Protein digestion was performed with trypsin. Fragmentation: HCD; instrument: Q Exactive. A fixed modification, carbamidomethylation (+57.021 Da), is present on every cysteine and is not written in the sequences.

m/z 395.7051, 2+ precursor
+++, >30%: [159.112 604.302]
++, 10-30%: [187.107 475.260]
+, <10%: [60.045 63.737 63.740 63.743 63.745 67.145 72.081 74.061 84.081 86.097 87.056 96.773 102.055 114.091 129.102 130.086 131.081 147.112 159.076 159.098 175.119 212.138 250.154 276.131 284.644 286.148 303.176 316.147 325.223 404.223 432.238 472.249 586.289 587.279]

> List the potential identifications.
SVEATQR
Match probability: 99%

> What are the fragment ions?
175.119: y1
303.176: y2
404.223: y3
475.260: y4
604.302: y5
187.107: b2
316.147: b3
286.148: y2-NH3
586.289: y5-H2O
587.279: y5-NH3
60.045: a1
159.112: a2
72.081: imm V
74.061: imm T
102.055: imm E

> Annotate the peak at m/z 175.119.
The m/z 175.119 peak is y1, meaning the last residue (R), charge 1+.

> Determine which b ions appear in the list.
b2 and b3.

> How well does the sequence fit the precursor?
The calculated m/z comes out at 395.7063, for an error of -3.1 ppm.

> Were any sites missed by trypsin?
No, none.